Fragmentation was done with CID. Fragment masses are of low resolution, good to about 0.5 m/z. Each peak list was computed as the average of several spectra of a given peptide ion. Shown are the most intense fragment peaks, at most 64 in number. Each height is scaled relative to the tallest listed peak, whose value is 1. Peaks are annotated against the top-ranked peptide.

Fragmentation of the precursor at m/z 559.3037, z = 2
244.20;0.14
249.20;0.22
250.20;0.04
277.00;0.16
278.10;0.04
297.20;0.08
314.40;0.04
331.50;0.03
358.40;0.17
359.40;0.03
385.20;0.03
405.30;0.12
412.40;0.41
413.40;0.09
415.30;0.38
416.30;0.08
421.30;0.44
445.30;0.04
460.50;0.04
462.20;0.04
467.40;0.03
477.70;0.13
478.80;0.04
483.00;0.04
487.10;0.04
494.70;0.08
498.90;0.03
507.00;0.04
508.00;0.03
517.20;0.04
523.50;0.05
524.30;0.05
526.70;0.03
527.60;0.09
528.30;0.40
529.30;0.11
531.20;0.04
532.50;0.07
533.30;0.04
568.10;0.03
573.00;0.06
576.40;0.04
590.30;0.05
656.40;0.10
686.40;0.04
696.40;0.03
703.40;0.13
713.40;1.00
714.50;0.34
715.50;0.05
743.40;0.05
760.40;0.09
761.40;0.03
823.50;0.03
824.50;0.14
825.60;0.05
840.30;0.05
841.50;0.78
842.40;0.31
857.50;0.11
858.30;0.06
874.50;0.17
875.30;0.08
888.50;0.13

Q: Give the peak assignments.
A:
| m/z | ion |
|---|---|
| 244.20 | y2+ |
| 249.20 | a2+ |
| 358.40 | y3+ |
| 359.40 | y3+ 13C |
| 405.30 | b3+ |
| 415.30 | y4+ |
| 416.30 | y4+ 13C |
| 421.30 | y8++ |
| 445.30 | b4-NH3+ |
| 462.20 | b4+ |
| 528.30 | y5+ |
| 529.30 | y5+ 13C |
| 590.30 | b5+ |
| 656.40 | y6+ |
| 686.40 | b6-NH3+ |
| 696.40 | y7-NH3+ |
| 703.40 | b6+ |
| 713.40 | y7+ |
| 714.50 | y7+ 13C |
| 743.40 | b7-NH3+ |
| 760.40 | b7+ |
| 761.40 | b7+ 13C |
| 823.50 | y8-H2O+ |
| 824.50 | y8-NH3+ |
| 825.60 | y8-NH3+ 13C |
| 841.50 | y8+ |
| 842.40 | y8+ 13C |
| 857.50 | b8-NH3+ |
| 874.50 | b8+ |

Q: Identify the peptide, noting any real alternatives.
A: YLQGQLGNPK, probability 99%

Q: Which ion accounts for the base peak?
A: For m/z 713.40, the assignment is y7+: the last 7 residues (GQLGNPK), charge 1+.

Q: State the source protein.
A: Fructose-bisphosphate aldolase class 2 (fbaA, P0AB71), residues 310 to 319.

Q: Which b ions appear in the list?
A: b3, b4, b5, b6, b7 and b8.